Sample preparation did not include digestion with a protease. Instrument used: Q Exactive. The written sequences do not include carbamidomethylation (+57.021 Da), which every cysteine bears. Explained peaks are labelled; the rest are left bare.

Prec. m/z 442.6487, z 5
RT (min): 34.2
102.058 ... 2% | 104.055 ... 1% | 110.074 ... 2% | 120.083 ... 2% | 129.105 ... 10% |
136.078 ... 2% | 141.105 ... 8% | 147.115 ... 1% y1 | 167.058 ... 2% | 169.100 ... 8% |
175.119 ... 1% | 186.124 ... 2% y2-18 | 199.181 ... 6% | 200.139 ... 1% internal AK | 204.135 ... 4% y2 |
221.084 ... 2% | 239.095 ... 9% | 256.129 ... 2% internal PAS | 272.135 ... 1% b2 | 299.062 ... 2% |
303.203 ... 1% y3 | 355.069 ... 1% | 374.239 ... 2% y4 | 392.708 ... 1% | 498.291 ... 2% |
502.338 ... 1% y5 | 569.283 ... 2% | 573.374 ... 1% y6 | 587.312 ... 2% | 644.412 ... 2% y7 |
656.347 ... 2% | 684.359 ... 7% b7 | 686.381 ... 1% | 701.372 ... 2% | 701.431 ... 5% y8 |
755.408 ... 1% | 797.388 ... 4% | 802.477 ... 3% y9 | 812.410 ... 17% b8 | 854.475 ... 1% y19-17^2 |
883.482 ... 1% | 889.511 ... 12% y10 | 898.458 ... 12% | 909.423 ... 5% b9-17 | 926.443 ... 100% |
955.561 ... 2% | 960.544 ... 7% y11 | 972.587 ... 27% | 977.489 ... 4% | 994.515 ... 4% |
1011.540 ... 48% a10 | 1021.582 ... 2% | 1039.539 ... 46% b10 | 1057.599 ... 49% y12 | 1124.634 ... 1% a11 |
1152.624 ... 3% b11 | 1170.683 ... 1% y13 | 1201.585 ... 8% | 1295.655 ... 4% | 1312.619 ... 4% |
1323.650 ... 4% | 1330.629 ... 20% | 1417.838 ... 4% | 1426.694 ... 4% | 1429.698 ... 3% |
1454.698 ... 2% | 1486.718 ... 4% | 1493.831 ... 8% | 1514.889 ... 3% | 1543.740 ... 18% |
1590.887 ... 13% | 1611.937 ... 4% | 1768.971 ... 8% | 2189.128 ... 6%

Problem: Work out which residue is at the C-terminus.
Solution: That is lysine (K).

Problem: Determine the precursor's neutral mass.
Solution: 2208.207 Da, i.e. (m/z − 1.00728) × 5.

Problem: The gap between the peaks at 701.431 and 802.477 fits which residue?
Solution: The peaks are 101.046 apart, matching threonine (T) with residue mass 101.048.

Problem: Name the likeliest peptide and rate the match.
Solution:
1. RDGRGAAQNIIPASTGAAKAVGK 0.99

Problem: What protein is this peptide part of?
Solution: Glyceraldehyde-3-phosphate dehydrogenase (Gapdh, P16858), residues 195 to 217; the same sequence is also encoded elsewhere (other genes: 3).

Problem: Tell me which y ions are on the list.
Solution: y1, y2, y3, y4, y5, y6, y7, y8, y9, y10, y11, y12 and y13.

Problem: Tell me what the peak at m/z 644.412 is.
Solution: m/z 644.412 is assigned as y7, that is, the last 7 residues (AAKAVGK), charge 1+.